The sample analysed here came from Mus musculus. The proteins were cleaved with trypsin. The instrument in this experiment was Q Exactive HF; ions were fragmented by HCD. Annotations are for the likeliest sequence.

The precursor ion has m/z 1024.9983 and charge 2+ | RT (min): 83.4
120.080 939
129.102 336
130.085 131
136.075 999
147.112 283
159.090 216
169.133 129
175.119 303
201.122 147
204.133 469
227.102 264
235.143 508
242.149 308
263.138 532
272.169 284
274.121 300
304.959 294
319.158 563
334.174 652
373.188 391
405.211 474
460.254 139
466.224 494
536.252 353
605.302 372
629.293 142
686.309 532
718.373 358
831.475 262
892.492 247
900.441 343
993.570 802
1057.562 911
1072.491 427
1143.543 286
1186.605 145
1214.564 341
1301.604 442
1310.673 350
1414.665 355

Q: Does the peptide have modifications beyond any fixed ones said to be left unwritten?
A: Yes, the peptide carries deamidation on N18.

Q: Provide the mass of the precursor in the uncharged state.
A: From (m/z − 1.00728) × 2 we get 2047.982 Da.

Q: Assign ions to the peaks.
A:
120.080 → Imm-F
129.102 → y1-H2O
130.085 → y1-NH3
136.075 → Imm-Y
147.112 → y1
201.122 → LS internal
204.133 → y2
235.143 → a2
242.149 → VAA internal
263.138 → b2
274.121 → AAM internal
319.158 → y3
334.174 → b3
373.188 → VAAM internal
405.211 → b4
466.224 → y4
536.252 → b5
629.293 → y5
686.309 → y6
900.441 → y8
1072.491 → y10
1214.564 → y12
1301.604 → y13
1414.665 → y14

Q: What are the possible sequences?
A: YVAAMVLSAAGDTLGYFN[Deamidated]GK
Confidence: very strong, 99%
Not ruled out: none close

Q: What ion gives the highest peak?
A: The peak at m/z 136.075 is the ion Imm-Y, which here means the immonium ion of tyrosine.

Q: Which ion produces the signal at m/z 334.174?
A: Peak m/z 334.174 -> b3: the first 3 residues (YVA), charge 1+.

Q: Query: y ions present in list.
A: y1, y2, y3, y4, y5, y6, y8, y10, y12, y13 and y14.